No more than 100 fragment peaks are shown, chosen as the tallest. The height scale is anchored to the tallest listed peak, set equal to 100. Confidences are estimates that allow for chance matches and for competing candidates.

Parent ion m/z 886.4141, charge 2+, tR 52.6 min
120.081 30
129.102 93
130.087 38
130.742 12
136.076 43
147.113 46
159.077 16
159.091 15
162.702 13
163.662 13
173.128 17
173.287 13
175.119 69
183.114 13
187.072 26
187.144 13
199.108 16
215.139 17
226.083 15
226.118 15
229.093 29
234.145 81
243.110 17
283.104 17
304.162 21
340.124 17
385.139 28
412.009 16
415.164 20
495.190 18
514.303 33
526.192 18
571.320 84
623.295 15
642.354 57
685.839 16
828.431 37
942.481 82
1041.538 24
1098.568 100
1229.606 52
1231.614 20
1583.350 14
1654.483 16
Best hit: DANNQMGVNWAGPIER (99%)
Modifications: none
Chemical formula: C74H114N24O25S
Calculated mass: 1770.8108 Da
Error: +1.6 ppm
Matched intensity: 54%
From protein: Glycosyl hydrolase, putative (AFUA_2G00680, Q4WIT8)
Measured neutral mass: 1770.814 Da
Fragment annotation: y1 (175.119), y2 (304.162), y4 (514.303), y5 (571.320), y6 (642.354), y7 (828.431), y8 (942.481), y9 (1041.538), y10 (1098.568), y11 (1229.606), b2 (187.072), b4 (415.164), b3-H2O (283.104), b5-NH3 (526.192), a2 (159.077), int(AGP) (226.118), int(NN) (229.093), int(NQ) (243.110), Imm-W (159.091)

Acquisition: Conditions of this sample: material: conidial surface peptides (trypsin shaving); medium: potato dextrose agar. Cleavage enzyme: trypsin. Analysis was carried out on Q Exactive HF.